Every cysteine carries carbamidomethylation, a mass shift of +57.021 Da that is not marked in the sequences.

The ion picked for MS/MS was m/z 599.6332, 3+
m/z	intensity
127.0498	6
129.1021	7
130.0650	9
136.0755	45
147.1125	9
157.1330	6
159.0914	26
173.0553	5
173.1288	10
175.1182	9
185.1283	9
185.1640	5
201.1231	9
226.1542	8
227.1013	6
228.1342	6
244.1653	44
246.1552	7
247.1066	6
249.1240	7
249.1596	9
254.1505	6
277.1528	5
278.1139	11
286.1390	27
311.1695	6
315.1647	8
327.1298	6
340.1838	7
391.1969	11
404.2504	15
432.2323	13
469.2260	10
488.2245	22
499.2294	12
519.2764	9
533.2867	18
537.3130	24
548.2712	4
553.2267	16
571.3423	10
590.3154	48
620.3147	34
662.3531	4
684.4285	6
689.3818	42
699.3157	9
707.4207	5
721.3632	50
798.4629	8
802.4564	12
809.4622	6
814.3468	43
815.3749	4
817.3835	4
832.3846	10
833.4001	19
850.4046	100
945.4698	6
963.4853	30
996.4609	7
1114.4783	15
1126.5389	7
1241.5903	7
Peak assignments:
- 136.0755: immonium Y
- 157.1330: internal LA-28
- 159.0914: immonium W
- 173.0553: b2
- 173.1288: internal SI-28
- 175.1182: y1
- 185.1283: internal LA
- 201.1231: internal SI
- 228.1342: internal IN
- 246.1552: y2
- 249.1596: internal YI-28
- 277.1528: internal YI
- 278.1139: internal NY
- 286.1390: b3
- 315.1647: internal SIN
- 391.1969: internal INY
- 432.2323: y3
- 533.2867: y4
- 620.3147: y5
- 721.3632: y6
- 832.3846: y7-18
- 850.4046: y7
- 945.4698: y8-18
- 963.4853: y8
- 1126.5389: y9
Interpretation: GDLASINYIETSTWAR
Estimated confidence: confident
Calculated monoisotopic mass: 1795.8741 Da
Explained intensity: 49%
Backbone bonds with an ion: 11 of 15
Precursor neutral mass: 1795.878 Da
Residues the ladder does not order: G1-D2, A4-N7

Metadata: Source species: Sordaria macrospora. Conditions of this sample: strain: R19027 (wild type); genotype: wild type; genome: PRJNA391581; material: mycelium; time: 7 days; medium: BMM liquid medium; method: trypsin digestion, pH 8. Cleaved with trypsin.